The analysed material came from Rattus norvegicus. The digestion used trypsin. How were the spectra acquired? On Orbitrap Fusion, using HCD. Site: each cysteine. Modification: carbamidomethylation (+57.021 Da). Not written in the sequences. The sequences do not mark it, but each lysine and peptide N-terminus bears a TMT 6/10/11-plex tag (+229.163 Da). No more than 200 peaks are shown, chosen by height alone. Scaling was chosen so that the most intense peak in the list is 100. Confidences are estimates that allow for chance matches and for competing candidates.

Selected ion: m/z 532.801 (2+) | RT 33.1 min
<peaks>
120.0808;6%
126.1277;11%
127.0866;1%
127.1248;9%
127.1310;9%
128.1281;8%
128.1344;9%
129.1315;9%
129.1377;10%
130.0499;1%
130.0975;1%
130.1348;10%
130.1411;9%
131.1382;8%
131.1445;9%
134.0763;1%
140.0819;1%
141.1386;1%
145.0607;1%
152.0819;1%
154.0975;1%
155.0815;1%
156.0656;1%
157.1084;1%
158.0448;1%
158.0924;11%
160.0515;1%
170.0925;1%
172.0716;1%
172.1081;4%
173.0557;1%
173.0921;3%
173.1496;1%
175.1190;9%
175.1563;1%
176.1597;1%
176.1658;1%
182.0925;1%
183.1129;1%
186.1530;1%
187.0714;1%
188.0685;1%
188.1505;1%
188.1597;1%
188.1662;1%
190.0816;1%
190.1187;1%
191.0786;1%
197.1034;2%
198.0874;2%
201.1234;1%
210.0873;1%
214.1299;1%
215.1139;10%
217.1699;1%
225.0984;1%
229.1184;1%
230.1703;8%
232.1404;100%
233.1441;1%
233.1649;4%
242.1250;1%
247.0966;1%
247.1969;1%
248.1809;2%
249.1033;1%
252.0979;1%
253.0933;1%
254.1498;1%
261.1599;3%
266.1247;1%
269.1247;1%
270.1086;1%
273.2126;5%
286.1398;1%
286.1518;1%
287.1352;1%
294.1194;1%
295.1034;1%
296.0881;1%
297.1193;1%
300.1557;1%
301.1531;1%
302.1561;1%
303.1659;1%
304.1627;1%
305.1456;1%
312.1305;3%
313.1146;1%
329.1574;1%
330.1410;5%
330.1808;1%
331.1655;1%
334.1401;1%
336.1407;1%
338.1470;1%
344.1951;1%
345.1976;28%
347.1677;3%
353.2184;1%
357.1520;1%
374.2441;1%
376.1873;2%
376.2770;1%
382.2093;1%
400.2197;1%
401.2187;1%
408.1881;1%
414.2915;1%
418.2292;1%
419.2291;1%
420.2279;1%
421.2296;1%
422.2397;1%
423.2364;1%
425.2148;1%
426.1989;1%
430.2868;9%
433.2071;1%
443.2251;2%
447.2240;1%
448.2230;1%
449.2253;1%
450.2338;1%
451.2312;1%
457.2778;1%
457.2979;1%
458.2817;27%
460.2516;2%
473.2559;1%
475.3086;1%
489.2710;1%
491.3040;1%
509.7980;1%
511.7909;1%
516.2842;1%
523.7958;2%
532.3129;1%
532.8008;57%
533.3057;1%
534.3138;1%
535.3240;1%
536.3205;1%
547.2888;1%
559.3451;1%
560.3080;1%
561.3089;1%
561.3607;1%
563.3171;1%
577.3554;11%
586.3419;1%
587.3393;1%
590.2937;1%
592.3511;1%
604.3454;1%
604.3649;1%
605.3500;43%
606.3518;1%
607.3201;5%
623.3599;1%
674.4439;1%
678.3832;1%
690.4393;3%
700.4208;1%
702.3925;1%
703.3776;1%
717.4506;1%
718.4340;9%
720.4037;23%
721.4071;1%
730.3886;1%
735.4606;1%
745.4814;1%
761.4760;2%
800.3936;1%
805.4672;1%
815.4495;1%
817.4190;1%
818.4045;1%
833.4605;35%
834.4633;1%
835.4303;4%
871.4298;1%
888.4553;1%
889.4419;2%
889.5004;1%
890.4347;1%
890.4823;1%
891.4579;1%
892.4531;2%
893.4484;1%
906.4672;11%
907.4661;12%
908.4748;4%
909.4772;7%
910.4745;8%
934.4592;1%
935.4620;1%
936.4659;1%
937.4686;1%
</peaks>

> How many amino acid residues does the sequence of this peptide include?
7 residues.

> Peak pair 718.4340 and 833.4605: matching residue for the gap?
Between the peaks lies a gap of 115.0265, matching aspartate (D), for which the residue mass is 115.0269.

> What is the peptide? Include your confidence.
1) DLFIDGR | very high

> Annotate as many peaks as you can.
232.1404 is y2; 532.8008 is prec 2+; 605.3500 is b3; 833.4605 is b5; 345.1976 is b1; 458.2817 is b2; 720.4037 is y6; 158.0924 is y1-NH3; 577.3554 is a3; 126.1277 is reporter ion; 129.1377 is reporter ion; 215.1139 is y2-NH3; 130.1348 is reporter ion; 130.1411 is reporter ion; 430.2868 is a2; 175.1190 is y1; 128.1344 is reporter ion; 718.4340 is b4; 127.1310 is reporter ion; 131.1445 is reporter ion; 129.1315 is reporter ion; 127.1248 is reporter ion; 131.1382 is reporter ion; 128.1281 is reporter ion; 230.1703 is cleaved tag; 120.0808 is immonium F; 607.3201 is y5; 330.1410 is y3-NH3; 233.1649 is internal-LF-CO; 261.1599 is internal-LF; 690.4393 is a4; 347.1677 is y3; 376.1873 is internal-FID; 460.2516 is y4; 523.7958 is prec-H2O 2+; 443.2251 is y4-NH3; 890.4823 is b6; 157.1084 is y1-H2O; 229.1184 is internal-ID; 590.2937 is y5-NH3; 201.1234 is internal-ID-CO; 214.1299 is y2-H2O; 304.1627 is y5 2+; 815.4495 is b5-H2O; 703.3776 is y6-NH3; 702.3925 is y6-H2O; 721.4071 is y6 13C; 489.2710 is internal-LFID; 286.1398 is internal-IDG; 533.3057 is prec 2+ 13C; 233.1441 is y2 13C; 173.0557 is internal-DG; 587.3393 is b3-H2O; 374.2441 is internal-LFI; 834.4633 is b5 13C; 145.0607 is internal-DG-CO; 700.4208 is b4-H2O; 433.2071 is internal-FIDG; 805.4672 is a5; 606.3518 is b3 13C; 329.1574 is y3-H2O

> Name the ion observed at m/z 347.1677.
Ion y3 is the peak at m/z 347.1677: the last 3 residues (DGR), charge 1+.

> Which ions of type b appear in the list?
b1, b2, b3, b4, b5 and b6.

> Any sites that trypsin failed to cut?
None.